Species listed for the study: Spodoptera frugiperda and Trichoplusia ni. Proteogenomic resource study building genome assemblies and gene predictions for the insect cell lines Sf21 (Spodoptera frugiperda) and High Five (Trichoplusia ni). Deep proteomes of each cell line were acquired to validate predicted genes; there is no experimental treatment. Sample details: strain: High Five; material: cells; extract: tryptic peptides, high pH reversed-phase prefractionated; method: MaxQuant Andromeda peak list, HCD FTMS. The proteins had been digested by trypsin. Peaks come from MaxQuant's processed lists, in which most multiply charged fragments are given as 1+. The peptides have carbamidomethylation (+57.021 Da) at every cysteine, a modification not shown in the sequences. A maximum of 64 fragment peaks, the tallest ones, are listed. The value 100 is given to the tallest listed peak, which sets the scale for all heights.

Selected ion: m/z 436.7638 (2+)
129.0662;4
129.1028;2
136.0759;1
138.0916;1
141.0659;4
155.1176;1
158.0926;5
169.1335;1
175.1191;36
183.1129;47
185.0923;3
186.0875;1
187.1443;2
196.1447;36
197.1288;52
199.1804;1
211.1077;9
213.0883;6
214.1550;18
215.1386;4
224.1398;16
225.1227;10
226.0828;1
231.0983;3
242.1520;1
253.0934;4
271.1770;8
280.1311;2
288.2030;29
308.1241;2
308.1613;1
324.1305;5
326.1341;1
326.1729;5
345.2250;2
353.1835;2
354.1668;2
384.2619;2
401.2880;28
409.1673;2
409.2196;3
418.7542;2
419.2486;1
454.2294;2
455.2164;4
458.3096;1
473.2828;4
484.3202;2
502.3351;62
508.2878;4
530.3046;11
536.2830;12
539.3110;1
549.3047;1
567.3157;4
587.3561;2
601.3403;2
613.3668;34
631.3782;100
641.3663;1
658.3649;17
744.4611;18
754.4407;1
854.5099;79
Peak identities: 175.1191 = y(1), 288.2030 = y(2), 401.2880 = y(3), 502.3351 = y(4), 631.3782 = y(5), 744.4611 = y(6), 242.1520 = b(2), 158.0926 = y(1)-NH3, 271.1770 = y(2)-NH3, 384.2619 = y(3)-NH3, 484.3202 = y(4)-H2O, 613.3668 = y(5)-H2O, 224.1398 = b(2)-H2O, 225.1227 = b(2)-NH3, 353.1835 = b(3)-H2O, 354.1668 = b(3)-NH3, 454.2294 = b(4)-H2O, 455.2164 = b(4)-NH3, 567.3157 = b(5)-H2O, 214.1550 = a(2), 187.1443 = int TL-CO, 197.1288 = int TL-H2O, 213.0883 = int ET-H2O, 215.1386 = int TL, 231.0983 = int ET
Peptide: QLETLLR
Chance of being right: 0.99
Other candidates: none in contention
Theoretical neutral mass: 871.5127 Da
Explained intensity: 62%
Source protein: HEAT repeat-containing protein 3 (LOC113497036, A0A7E5VVC6)
Position in protein: 222-228
Neutral mass: 871.513 Da